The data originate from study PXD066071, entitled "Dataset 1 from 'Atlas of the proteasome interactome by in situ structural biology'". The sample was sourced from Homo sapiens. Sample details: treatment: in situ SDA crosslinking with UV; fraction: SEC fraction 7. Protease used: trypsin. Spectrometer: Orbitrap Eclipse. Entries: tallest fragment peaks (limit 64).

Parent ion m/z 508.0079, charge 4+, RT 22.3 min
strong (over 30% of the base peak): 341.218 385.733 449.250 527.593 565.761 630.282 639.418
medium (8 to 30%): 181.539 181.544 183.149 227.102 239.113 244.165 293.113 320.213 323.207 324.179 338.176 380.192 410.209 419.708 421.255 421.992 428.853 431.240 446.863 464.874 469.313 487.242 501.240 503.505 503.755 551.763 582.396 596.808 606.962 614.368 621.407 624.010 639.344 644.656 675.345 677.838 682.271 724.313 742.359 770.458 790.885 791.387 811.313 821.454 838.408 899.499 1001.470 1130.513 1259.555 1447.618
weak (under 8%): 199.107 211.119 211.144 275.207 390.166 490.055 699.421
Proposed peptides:
#1 PLTHPEYYEEMGIKPPK, 0.99
Modified residues: none | Molecular formula: C94H141N21O27S | Mass error: -0.1 ppm | Explained intensity: 80% | Bond coverage: 14 of 16 | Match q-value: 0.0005 | Organism: Homo sapiens | Peptide ends: one end was not made by the enzyme
Peak assignments: 183.149 a2, 199.107 int(PE-28), 211.119 int(TH-28), 211.144 b2, 227.102 int(PE), 239.113 int(TH), 244.165 y2, 293.113 int(EY), 320.213 y6^2, 323.207 y3-18, 338.176 b6^2, 341.218 y3, 385.733 y7^2, 390.166 int(PEY), 419.708 b7^2, 421.255 a4, 431.240 b4-18, 449.250 b4, 469.313 y4, 501.240 b8^2, 503.505 parent-18^4, 503.755 parent-17^4, 527.593 y13^3, 565.761 b9^2, 582.396 y5, 606.962 y15^3, 630.282 b10^2, 639.418 y6, 644.656 y16^3, 675.345 b6, 677.838 y11^2, 682.271 int(PEYYE), 724.313 b12^2, 742.359 y12^2, 770.458 y7, 790.885 y13^2, 791.387 y13^2 M+1, 811.313 int(PEYYEE), 838.408 b7, 899.499 y8, 1001.470 b8, 1130.513 b9, 1259.555 b10, 1447.618 b12